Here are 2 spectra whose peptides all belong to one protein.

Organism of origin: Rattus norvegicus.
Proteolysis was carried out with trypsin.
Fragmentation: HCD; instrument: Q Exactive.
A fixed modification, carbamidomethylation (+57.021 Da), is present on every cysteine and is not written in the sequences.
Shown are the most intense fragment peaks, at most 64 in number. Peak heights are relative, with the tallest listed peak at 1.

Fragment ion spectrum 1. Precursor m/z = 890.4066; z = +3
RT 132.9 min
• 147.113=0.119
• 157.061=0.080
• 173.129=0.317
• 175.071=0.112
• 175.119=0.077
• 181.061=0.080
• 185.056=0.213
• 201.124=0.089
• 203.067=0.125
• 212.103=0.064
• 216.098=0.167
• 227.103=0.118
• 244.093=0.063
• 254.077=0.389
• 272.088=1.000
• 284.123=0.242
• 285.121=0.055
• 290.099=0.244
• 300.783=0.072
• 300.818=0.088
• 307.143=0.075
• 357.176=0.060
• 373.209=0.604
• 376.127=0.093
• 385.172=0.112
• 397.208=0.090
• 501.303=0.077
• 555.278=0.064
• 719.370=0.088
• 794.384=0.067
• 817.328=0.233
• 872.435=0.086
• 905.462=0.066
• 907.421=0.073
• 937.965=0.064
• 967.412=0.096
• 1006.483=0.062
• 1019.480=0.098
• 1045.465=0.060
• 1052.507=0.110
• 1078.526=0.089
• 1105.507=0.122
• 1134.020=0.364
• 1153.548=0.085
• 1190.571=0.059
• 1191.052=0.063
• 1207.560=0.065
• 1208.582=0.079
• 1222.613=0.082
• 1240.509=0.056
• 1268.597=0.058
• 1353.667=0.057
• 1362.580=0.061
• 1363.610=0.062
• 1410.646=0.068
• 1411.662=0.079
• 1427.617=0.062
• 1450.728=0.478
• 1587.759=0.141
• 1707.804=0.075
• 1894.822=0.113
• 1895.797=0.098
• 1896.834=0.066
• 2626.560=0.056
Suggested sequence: DSSLGGDYMGVHPMGLFWSMKPEK (highly likely)
Assignments:
mz,ion
147.113,y1
173.129,internal SL-CO
175.071,a2
185.056,b2-H2O
201.124,internal SL
203.067,b2
227.103,internal PE
272.088,b3-H2O
290.099,b3
373.209,y3
385.172,b4-H2O
501.303,y4
719.370,y6
794.384,y13++
872.435,y15++
905.462,y7
937.965,y16++
1019.480,y17++
1052.507,y8
1105.507,y19++
1134.020,y20++
1190.571,y21++
1222.613,y10
1268.597,y23-H2O++
1353.667,y11
1450.728,y12
1587.759,y13

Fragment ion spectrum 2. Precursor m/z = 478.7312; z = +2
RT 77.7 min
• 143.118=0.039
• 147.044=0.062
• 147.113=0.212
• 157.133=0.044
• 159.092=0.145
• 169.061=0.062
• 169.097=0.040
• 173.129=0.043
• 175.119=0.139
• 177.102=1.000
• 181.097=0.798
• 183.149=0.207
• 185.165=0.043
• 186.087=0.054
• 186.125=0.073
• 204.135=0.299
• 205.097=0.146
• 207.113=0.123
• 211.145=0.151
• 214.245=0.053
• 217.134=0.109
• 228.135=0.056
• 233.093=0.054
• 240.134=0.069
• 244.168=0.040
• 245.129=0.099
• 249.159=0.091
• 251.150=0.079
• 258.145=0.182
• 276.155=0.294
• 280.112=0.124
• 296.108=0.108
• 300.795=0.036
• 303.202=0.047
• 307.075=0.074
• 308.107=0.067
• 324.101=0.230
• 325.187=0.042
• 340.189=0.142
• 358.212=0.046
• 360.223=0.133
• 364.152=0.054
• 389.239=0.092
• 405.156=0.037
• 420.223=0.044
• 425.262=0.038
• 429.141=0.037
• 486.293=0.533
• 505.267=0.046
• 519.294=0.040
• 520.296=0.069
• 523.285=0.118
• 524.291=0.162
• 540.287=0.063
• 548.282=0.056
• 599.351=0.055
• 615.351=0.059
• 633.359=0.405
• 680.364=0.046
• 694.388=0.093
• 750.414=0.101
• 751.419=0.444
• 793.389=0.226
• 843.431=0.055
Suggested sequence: YCFPIEK (almost certain)
Assignments:
mz,ion
147.113,y1
258.145,y2-H2O
276.155,y2
296.108,a2
324.101,b2
340.189,internal PIE
358.212,internal FPI
389.239,y3
405.156,internal CFP
486.293,y4
615.351,y5-H2O
633.359,y5
793.389,y6
Probably co-isolated: GFGGIYGVGK (2+, m/z 477.76): y2 204.135, b2 205.097, y3 303.202, y4 360.223, y5 523.285, y8 750.414

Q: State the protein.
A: Bile acid-CoA:amino acid N-acyltransferase (Baat, Q63276).

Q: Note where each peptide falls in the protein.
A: DSSLGGDYMGVHPMGLFWSMKPEK (63-86), YCFPIEK (309-315).

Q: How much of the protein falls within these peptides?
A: Of the 420 residues in the protein, the peptides cover 31, or 7%.